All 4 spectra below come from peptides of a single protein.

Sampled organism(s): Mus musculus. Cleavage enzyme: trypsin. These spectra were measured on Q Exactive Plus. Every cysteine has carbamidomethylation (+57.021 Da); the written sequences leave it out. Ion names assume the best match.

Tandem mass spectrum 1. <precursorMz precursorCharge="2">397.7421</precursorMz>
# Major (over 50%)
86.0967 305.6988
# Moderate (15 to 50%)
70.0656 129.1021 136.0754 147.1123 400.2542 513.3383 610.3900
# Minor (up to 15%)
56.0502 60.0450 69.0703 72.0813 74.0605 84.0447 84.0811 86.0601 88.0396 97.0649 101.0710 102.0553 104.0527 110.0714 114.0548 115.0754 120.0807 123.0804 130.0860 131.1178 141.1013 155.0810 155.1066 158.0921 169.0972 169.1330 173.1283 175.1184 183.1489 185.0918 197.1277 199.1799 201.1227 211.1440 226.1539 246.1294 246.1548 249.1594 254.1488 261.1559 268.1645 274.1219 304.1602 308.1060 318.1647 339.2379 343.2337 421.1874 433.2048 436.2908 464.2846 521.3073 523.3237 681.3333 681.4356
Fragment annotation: 147.1123 (y1 +K), 343.2337 (y3 +PV), 400.2542 (y4 +G), 513.3383 (y5 +L), 610.3900 (y6 +P), 305.6988 (y6^2+), 114.0548 (b1 +(+42.01)-A), 185.0918 (b2 +A), 129.1021 (y1-H2O), 130.0860 (y1-NH3), 86.0601 (a1), 254.1488 (a3), 141.1013 (int AP-CO), 155.0810 (int GP), 169.0972 (int AP), 169.1330 (int PV-CO), 183.1489 (int PL-CO), 197.1277 (int PV), 211.1440 (int PL), 268.1645 (int PLG), 464.2846 (int PLGPV), 70.0656 (imm(P)), 72.0813 (imm(V)), 84.0811 (imm(K-NH3)), 86.0967 (imm(L/I))
Candidates:
- (+42.01)-AAPLGPVK (confidence 0.99)

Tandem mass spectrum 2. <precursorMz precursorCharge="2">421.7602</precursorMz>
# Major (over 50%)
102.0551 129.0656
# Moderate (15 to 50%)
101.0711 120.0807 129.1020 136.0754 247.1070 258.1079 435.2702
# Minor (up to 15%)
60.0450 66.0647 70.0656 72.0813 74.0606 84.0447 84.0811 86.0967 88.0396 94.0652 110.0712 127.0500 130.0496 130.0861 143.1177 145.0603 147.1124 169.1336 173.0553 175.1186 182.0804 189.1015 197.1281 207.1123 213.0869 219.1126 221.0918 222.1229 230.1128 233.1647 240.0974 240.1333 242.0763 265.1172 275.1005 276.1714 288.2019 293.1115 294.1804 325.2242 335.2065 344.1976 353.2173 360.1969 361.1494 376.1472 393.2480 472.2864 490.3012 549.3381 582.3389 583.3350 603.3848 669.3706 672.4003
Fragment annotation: 147.1124 (y1 +K), 294.1804 (y2 +F), 393.2480 (y3 +V), 490.3012 (y4 +P), 603.3848 (y5 +L), 240.1333 (b2 +(-17.03)-QK), 353.2173 (b3 +L), 549.3381 (b5 +PV), 129.1020 (y1-H2O), 130.0861 (y1-NH3), 276.1714 (y2-H2O), 222.1229 (b2-H2O), 335.2065 (b3-H2O), 84.0447 (a1), 325.2242 (a3), 344.1976 (int PVF), 70.0656 (imm(P)), 72.0813 (imm(V)), 84.0811 (imm(K-NH3)), 86.0967 (imm(L/I)), 101.0711 (imm(Q)), 120.0807 (imm(F))
Candidates:
- (-17.03)-QKLPVFK (confidence 0.99)

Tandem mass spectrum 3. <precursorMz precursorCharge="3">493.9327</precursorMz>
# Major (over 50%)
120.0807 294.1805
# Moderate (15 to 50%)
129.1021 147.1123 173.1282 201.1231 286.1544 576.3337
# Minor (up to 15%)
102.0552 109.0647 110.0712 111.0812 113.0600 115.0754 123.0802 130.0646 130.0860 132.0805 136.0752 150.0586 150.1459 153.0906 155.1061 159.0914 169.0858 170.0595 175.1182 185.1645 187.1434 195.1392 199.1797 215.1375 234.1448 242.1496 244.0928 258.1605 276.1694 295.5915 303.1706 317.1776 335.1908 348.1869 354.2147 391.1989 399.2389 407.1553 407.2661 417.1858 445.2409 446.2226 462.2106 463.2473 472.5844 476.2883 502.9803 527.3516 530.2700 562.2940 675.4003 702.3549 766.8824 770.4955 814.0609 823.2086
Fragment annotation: 147.1123 (y1 +K), 234.1448 (y2 +S), 335.1908 (y3 +T), 463.2473 (y4 +Q), 576.3337 (y5 +I), 675.4003 (y6 +V), 286.1544 (b2 +WV), 399.2389 (b3 +I), 562.2940 (b4 +Y), 129.1021 (y1-H2O), 130.0860 (y1-NH3), 109.0647 (y2-NH3^2+), 317.1776 (y3-H2O), 445.2409 (y4-H2O), 446.2226 (y4-NH3), 258.1605 (a2), 391.1989 (int IYN), 407.1553 (int YNE), 102.0552 (imm(E)), 136.0752 (imm(Y)), 159.0914 (imm(W))
Candidates:
- WVIYNEVIQTSK (confidence 0.99)

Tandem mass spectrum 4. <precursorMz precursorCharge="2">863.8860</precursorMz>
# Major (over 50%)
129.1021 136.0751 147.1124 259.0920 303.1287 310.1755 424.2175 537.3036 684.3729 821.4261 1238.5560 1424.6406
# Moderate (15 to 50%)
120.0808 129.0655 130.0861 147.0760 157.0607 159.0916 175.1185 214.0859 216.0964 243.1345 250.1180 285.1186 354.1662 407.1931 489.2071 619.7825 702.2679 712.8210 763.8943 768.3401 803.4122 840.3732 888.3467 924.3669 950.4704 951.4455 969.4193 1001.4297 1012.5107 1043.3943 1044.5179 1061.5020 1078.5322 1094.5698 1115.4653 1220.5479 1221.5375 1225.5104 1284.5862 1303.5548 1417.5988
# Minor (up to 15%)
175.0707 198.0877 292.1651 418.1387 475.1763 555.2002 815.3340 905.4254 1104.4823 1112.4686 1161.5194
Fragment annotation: 147.1124 (y1 +K), 310.1755 (y2 +Y), 424.2175 (y3 +N), 537.3036 (y4 +L), 684.3729 (y5 +F), 821.4261 (y6 +H), 950.4704 (y7 +E), 1078.5322 (y8 +Q), 1238.5560 (y9 +C), 619.7825 (y9^2+), 1424.6406 (y10 +W), 712.8210 (y10^2+), 175.0707 (b2 +SS), 303.1287 (b3 +Q), 489.2071 (b4 +W), 1043.3943 (b8), 1303.5548 (b10 +FL), 1417.5988 (b11 +N), 129.1021 (y1-H2O), 130.0861 (y1-NH3), 292.1651 (y2-H2O), 407.1931 (y3-NH3), 1061.5020 (y8-NH3), 1220.5479 (y9-H2O), 1221.5375 (y9-NH3), 768.3401 (y11-NH3^2+), 157.0607 (b2-H2O), 285.1186 (b3-H2O), 147.0760 (a2), 198.0877 (int SQ-H2O), 216.0964 (int SQ), 418.1387 (int CQE), 475.1763 (int QWC), 555.2002 (int CQEH), 120.0808 (imm(F)), 136.0751 (imm(Y)), 159.0916 (imm(W))
Candidates:
- SSQWCQEHFLNYK (confidence 0.99)

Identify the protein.
Probable ATP-dependent RNA helicase DHX35 (Dhx35, A2ACQ1).

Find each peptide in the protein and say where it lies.
AAPLGPVK (2-9), QKLPVFK (52-58), SSQWCQEHFLNYK (561-573), WVIYNEVIQTSK (652-663).

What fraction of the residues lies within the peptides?
Coverage 6% (40/703 residues).